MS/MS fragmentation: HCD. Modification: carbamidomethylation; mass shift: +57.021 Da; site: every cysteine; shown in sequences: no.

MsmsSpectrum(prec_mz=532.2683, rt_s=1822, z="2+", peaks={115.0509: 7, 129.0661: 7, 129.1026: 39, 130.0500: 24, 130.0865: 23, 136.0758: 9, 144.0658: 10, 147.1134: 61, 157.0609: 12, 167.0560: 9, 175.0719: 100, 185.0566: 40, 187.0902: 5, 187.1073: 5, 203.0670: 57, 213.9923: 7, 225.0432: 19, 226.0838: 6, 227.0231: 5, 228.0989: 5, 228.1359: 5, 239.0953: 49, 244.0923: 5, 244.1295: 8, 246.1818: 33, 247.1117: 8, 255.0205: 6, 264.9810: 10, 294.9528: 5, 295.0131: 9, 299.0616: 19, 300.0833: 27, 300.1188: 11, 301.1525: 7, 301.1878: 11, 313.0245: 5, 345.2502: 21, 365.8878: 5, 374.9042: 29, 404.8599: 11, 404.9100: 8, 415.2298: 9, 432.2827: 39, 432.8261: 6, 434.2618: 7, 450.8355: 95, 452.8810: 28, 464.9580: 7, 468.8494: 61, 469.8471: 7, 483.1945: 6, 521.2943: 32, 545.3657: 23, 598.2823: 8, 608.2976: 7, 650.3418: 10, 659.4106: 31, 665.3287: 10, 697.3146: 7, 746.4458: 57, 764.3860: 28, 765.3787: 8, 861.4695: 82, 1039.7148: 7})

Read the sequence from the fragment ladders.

Precursor m/z 532.2683 at 2+ works out to 1062.522 Da neutral mass.

Take water plus a proton (19.018) as the start and read the y series from the C-terminus:
y1 147.1134: +128.0956 = K
y2 246.1818: +99.0684 = V
y3 345.2502: +99.0684 = V
y4 432.2827: +87.0325 = S
y5 545.3657: +113.0830 = L/I
y6 659.4106: +114.0449 = N
y7 746.4458: +87.0352 = S
y8 861.4695: +115.0237 = D
From the last y ion up to MH+: 202.06 = possibly A + M, or D + S (order not shown)

Together the steps give <202.06>DSNLSVVK, with each open stretch written as its mass. Mass does not tell L from I, so L stands for either.

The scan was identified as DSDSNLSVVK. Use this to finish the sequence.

Gap 202.06 -> DS (202.059)
The peptide's calculated mass is 1062.519 Da.

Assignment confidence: 0.99
Matched peaks: 129.1026 y1-18; 130.0865 y1-17; 147.1134 y1; 175.0719 a2; 185.0566 b2-18; 187.1073 internal SV; 203.0670 b2; 228.1359 internal NL; 246.1818 y2; 300.0833 b3-18; 345.2502 y3; 432.2827 y4; 545.3657 y5; 659.4106 y6; 746.4458 y7; 861.4695 y8